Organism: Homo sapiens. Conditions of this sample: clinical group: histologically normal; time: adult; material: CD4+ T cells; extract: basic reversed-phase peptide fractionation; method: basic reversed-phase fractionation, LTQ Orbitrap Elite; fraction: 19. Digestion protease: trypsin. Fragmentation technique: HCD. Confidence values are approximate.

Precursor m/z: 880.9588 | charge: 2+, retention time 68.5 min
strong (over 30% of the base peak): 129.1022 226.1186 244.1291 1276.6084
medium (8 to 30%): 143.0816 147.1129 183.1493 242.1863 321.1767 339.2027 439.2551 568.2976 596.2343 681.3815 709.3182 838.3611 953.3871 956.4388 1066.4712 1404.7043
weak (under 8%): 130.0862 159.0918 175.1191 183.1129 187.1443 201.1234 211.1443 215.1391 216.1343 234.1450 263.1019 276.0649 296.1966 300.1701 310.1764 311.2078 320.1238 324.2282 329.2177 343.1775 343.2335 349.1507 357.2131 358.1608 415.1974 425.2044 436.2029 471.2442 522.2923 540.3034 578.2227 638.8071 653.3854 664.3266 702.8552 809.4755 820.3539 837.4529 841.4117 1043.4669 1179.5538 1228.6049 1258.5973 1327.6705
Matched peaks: 147.1129 is y1 | 234.1450 is y2 | 321.1767 is y3 | 436.2029 is y4 | 596.2343 is y5 | 709.3182 is y6 | 838.3611 is y7 | 953.3871 is y8 | 1066.4712 is y9 | 1179.5538 is y10 | 1276.6084 is y11 | 638.8071 is y11++ | 1404.7043 is y12 | 702.8552 is y12++ | 143.0816 is b1 | 244.1291 is b2 | 357.2131 is b3 | 129.1022 is y1-H2O | 130.0862 is y1-NH3 | 578.2227 is y5-H2O | 820.3539 is y7-H2O | 1258.5973 is y11-H2O | 226.1186 is b2-H2O | 339.2027 is b3-H2O | 216.1343 is a2 | 329.2177 is a3 | 183.1493 is int(PI-CO) | 187.1443 is int(TL-CO) | 211.1443 is int(PI) | 215.1391 is int(TL) | 242.1863 is int(LK) | 276.0649 is int(C(+57.02)D) | 324.2282 is int(PIL) | 343.2335 is int(TLK) | 358.1608 is int(LDE) | 439.2551 is int(PILD) | 471.2442 is int(ILDE) | 568.2976 is int(PILDE) | 681.3815 is int(PILDEI)
Peptide call: (+43.01)-VTLKPILDEIC(+57.02)DSSK - almost certain
Modified residues: carbamylation on the N-terminus and carbamidomethylation on C11 | Chemical formula: C75H129N19O27S | Mass error: +0.3 ppm | Intensity explained: 86% | Cleavages seen: 14 of 14 | Protein match: Ras GTPase-activating protein 2 (RASA2, Q15283) | Protein positions: 420-434 | Taxon: Homo sapiens | Neutral mass: 1759.903 Da | Order not shown by the fragments: none